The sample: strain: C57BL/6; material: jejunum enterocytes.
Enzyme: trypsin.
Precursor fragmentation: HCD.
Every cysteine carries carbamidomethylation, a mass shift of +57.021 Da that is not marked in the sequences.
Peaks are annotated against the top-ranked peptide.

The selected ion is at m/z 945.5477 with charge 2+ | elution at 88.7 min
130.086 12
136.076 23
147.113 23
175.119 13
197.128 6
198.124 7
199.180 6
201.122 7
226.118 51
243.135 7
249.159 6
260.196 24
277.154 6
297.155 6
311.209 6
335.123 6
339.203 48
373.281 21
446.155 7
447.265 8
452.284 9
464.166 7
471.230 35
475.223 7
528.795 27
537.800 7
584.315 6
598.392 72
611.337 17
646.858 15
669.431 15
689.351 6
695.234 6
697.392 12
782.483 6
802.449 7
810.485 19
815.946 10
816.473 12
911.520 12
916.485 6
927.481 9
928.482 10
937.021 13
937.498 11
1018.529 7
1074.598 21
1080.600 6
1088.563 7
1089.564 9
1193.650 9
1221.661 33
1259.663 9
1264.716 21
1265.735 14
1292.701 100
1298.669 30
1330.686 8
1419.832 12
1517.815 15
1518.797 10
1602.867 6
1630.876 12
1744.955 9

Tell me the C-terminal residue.
K = lysine.

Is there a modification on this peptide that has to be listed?
No, there is none to report.

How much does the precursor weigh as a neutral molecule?
The neutral mass is 1889.081 Da, from (m/z − 1.00728) × 2.

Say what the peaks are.
y1 147.113 | y2 260.196 | y3 373.281 | y5 598.392 | y6 669.431 | y9 1080.600 | b5 471.230 | b6 584.315 | b7 697.392 | b8 810.485 | b9 911.520 | b10 1074.598 | b10++ 537.800 | b11 1221.661 | b11++ 611.337 | b12 1292.701 | b12++ 646.858 | b14 1517.815 | b15 1630.876 | b15++ 815.946 | y1-NH3 130.086 | b9-H2O++ 447.265 | b10-H2O++ 528.795 | p-NH3++ 937.021 | int PQ-CO 198.124 | int PQ 226.118 | int APQ 297.155 | int PQL 339.203 | int PQLL 452.284 | immonium Y 136.076

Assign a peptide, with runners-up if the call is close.
RAGADIIITYFAPQLLK
Assignment confidence: 99%

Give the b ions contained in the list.
b5, b6, b7, b8, b9, b10, b11, b12, b14 and b15.

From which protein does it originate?
Delta-aminolevulinic acid dehydratase (Alad, P10518), residues 309 to 325.

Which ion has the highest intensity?
Assignment for m/z 1292.701: b12, i.e. the first 12 residues (RAGADIIITYFA), charge 1+.

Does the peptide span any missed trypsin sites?
Missed sites: 1, after R1.